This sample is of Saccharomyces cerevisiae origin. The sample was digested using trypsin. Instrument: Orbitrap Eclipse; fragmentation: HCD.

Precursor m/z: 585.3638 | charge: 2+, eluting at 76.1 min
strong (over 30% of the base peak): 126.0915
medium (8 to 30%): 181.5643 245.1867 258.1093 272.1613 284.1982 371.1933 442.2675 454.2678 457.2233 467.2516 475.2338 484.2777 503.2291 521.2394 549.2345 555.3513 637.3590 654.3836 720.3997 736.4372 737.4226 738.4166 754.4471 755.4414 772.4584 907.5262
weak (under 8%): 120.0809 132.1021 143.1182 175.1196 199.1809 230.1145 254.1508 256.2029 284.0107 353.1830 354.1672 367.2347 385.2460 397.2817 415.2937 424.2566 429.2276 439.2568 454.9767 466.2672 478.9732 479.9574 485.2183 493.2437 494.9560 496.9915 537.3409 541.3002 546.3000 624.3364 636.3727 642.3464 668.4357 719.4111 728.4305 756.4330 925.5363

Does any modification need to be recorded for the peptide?
Yes; acetylation on K5 and acetylation on K7.

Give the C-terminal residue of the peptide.
Leucine or isoleucine, written L/I.

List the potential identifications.
QEIIK[+42.0106]TK[+42.0106]LL
Confidence: 0.90
Runners-up: none in contention

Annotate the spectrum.
126.0915 -> K(ac)-NH3 immonium; 737.4226 -> b6-H2O; 245.1867 -> y2; 654.3836 -> b5; 371.1933 -> b3; 907.5262 -> b7-H2O; 484.2777 -> b4; 258.1093 -> b2; 637.3590 -> b5-NH3; 442.2675 -> internal K[+42.0106]TK[+42.0106]; 454.2678 -> b7-H2O²⁺; 555.3513 -> internal IK[+42.0106]TK[+42.0106]; 467.2516 -> b4-NH3; 385.2460 -> internal IK[+42.0106]T; 424.2566 -> internal K[+42.0106]TK[+42.0106]-H2O; 132.1021 -> y1; 925.5363 -> b7; 636.3727 -> b5-H2O; 466.2672 -> b4-H2O; 354.1672 -> b3-NH3; 353.1830 -> b3-H2O; 367.2347 -> internal IK[+42.0106]T-H2O; 143.1182 -> K(ac) immonium; 397.2817 -> y3-H2O; 230.1145 -> a2; 668.4357 -> y5-H2O; 415.2937 -> y3

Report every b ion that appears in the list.
b2, b3, b4, b5 and b7.

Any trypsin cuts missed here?
It has none.